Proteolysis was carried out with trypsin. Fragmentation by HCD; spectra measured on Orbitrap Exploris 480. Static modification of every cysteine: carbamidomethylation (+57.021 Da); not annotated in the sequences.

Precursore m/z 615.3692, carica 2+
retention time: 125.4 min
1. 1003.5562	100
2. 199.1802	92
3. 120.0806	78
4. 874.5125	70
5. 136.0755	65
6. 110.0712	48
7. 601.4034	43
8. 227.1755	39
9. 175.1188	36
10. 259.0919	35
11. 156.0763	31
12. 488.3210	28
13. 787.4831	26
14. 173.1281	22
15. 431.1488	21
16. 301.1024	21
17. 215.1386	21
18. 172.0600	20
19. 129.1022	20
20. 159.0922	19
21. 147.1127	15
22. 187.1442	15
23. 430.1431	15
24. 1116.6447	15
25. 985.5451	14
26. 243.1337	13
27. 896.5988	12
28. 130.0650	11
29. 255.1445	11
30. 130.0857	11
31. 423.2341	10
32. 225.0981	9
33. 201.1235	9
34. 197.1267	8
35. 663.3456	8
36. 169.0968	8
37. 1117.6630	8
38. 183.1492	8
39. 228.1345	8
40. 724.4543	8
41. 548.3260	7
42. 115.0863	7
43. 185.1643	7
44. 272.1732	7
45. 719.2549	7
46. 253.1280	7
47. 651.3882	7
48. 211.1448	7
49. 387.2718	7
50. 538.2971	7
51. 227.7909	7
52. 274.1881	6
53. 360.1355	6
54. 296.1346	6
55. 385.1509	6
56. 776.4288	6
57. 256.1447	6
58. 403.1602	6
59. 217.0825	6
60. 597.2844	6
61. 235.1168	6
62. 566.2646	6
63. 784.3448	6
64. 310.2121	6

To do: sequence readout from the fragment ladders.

The precursor, m/z 615.3692 with charge state 2+, has neutral mass 1228.724 Da.

y series, read from the C-terminus, starting from water plus a proton (19.018):
y1 175.1188: +156.1010 = R
y2 274.1881: +99.0693 = V
y3 387.2718: +113.0837 = L/I
y4 488.3210: +101.0492 = T
y5 601.4034: +113.0824 = L/I
y6 787.4831: +186.0797 = W
y7 874.5125: +87.0294 = S
y8 1003.5562: +129.0437 = E
y9 1116.6447: +113.0885 = L/I
Mass difference, last y ion to MH+: 113.09 = L/I

LLESWLTLVR matches; calculated mass 1228.718 Da. The ladders do not distinguish L from I.

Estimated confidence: 99%
Peak identities: 159.09: Imm-W, 175.12: y1, 187.14: internal LT-CO, 197.13: internal LT-H2O, 199.18: a2, 215.14: internal LT, 217.08: internal ES, 227.18: b2, 243.13: internal LE, 274.19: y2, 385.15: internal ESW-H2O, 387.27: y3, 403.16: internal ESW, 488.32: y4, 601.40: y5, 787.48: y6, 874.51: y7, 985.55: y8-H2O, 1003.56: y8, 1116.64: y9